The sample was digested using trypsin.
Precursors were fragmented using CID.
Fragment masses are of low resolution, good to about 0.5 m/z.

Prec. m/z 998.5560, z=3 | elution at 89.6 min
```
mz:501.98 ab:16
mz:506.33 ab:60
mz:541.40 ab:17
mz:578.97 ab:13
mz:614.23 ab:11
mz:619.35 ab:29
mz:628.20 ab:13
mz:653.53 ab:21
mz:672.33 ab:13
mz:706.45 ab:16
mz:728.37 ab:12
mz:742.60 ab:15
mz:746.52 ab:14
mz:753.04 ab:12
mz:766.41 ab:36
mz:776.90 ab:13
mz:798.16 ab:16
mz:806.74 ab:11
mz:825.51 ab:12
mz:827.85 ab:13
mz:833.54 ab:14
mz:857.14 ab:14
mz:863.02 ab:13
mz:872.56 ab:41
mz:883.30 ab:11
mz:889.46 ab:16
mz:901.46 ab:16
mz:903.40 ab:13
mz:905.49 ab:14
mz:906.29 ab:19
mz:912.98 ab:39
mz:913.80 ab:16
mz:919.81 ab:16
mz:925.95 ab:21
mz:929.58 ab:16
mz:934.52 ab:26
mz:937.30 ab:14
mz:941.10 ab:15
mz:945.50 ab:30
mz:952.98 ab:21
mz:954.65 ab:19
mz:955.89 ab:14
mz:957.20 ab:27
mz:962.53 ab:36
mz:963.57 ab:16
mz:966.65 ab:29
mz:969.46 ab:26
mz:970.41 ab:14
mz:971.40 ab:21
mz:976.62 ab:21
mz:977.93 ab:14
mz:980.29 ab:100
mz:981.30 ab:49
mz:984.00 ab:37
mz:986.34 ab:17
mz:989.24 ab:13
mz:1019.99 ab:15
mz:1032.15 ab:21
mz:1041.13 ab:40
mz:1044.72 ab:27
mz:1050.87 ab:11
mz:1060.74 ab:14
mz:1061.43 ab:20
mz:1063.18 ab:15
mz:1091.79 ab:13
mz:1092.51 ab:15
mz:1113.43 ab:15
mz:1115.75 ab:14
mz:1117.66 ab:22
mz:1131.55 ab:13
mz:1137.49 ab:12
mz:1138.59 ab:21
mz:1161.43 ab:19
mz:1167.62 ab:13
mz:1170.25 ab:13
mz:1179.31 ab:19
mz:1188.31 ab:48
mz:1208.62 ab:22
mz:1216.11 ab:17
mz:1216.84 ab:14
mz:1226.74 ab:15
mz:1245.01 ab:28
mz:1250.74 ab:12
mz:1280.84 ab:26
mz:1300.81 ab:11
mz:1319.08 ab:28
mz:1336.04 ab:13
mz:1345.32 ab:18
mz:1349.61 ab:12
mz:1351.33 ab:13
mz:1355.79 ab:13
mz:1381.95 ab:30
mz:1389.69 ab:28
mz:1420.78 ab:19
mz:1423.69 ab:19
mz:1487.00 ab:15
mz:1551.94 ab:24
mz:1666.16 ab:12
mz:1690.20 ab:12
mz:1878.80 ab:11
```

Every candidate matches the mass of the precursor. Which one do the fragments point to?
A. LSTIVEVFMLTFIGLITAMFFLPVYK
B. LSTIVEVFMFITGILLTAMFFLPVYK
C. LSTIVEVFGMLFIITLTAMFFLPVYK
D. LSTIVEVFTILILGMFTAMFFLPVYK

B, LSTIVEVFMFITGILLTAMFFLPVYK.

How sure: firm
What each peak is: {"y4": 506.33, "b21++": 1188.31, "b19++": 1041.13, "y6": 766.41, "b12": 1381.95, "y5": 619.35, "b22++": 1245.01, "y8": 1044.72, "b11": 1280.84, "b14": 1551.94, "b8 or b16++": 889.46, "b7": 742.60, "y9": 1115.75, "y10": 1216.84, "b10": 1167.62}